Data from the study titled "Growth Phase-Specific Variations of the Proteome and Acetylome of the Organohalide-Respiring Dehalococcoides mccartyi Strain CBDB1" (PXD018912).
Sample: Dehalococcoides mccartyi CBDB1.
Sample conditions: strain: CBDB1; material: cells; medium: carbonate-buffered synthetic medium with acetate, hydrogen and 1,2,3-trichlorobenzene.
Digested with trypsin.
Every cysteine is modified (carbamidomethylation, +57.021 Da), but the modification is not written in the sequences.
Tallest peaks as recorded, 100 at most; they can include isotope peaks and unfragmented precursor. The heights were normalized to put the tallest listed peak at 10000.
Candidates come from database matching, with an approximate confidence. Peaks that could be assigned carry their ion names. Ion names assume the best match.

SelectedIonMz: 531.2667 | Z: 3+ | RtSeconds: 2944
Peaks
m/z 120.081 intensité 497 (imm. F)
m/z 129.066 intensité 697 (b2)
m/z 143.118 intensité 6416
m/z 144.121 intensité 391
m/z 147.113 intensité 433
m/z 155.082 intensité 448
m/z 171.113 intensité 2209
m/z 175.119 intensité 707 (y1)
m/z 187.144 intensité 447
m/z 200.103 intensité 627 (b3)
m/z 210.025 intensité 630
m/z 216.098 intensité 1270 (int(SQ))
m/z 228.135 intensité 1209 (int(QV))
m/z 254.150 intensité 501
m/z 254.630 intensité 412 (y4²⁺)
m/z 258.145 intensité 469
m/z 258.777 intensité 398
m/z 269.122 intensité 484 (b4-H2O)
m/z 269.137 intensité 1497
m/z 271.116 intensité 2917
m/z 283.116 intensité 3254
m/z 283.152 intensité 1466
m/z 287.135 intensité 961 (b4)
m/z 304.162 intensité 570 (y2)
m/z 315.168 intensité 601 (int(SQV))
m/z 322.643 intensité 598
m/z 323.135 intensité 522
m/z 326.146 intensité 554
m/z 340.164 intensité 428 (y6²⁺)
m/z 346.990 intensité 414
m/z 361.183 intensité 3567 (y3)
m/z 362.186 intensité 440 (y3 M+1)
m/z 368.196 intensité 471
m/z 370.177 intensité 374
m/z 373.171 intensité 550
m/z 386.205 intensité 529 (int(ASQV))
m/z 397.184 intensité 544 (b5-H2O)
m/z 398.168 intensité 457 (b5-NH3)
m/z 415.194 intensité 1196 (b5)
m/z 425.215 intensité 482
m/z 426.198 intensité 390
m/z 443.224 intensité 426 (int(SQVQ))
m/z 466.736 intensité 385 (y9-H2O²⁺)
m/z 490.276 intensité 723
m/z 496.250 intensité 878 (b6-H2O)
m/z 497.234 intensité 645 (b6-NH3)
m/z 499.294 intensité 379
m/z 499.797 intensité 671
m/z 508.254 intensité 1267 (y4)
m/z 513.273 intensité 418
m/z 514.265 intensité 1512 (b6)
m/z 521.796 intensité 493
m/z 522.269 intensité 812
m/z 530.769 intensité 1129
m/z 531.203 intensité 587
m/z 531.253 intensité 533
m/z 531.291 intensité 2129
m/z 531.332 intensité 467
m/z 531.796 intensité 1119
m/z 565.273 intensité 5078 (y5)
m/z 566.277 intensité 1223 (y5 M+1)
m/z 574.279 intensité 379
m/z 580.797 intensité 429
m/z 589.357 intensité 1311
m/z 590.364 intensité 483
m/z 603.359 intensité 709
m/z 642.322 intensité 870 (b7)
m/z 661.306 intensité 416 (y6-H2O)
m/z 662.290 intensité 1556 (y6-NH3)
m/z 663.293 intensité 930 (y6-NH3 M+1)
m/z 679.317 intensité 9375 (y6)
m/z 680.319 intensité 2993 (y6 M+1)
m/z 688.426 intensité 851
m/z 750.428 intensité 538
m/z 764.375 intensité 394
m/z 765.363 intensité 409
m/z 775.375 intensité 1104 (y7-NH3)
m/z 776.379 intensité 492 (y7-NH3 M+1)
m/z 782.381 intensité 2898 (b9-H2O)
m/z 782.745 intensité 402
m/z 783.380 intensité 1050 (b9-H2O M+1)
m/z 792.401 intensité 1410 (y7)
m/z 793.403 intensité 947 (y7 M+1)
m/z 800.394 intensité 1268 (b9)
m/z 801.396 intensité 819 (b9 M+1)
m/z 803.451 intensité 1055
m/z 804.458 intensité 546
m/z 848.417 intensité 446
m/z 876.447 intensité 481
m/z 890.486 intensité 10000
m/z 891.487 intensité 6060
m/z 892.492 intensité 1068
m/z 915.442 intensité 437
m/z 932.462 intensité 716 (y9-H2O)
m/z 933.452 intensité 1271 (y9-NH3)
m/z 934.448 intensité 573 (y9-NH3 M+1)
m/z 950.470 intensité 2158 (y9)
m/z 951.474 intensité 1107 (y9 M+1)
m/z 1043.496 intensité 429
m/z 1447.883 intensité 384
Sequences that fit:
- AGASQVQGTINGFGER (confidence 99%)
Elemental formula: C66H106N22O24
Monoisotopic mass: 1590.7750 Da
Mass error: +2.0 ppm
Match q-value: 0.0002
Source protein: Citramalate synthase (cbdbA803, A0A916KMD2)
Location: 222-237
Species: Dehalococcoides mccartyi
Neutral mass: 1590.778 Da
Order not shown by the fragments: A1-G2, G8-T9